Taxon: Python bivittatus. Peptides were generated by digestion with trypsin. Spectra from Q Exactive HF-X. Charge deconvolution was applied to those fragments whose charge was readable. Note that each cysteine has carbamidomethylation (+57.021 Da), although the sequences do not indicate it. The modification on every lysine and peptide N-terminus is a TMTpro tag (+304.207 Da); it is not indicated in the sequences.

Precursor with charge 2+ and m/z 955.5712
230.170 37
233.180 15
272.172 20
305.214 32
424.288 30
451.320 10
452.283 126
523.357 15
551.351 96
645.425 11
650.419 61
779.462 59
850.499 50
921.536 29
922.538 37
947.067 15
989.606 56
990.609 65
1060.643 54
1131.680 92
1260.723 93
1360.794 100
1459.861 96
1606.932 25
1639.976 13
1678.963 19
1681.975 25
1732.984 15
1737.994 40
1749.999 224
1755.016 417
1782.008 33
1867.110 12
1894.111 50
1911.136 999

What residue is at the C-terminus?
R, that is, arginine.

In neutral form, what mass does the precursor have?
Subtract 1.00728 from the m/z and multiply the result by 2: 1909.128 Da.

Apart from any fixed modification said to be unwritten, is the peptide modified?
Modifications to report: none.

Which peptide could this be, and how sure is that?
{"FVVEAAPTSKPR": "confident"}

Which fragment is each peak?
272.172 is y(2); 305.214 is tag ion; 424.288 is a(1); 452.283 is b(1); 523.357 is a(2); 551.351 is b(2); 650.419 is b(3); 779.462 is b(4); 850.499 is b(5); 921.536 is b(6); 989.606 is y(6); 990.609 is y(6) isotope; 1060.643 is y(7); 1131.680 is y(8); 1260.723 is y(9)

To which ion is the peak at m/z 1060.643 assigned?
The peak at m/z 1060.643 is the ion y(7), which here means the last 7 residues (APTSKPR), charge 1+.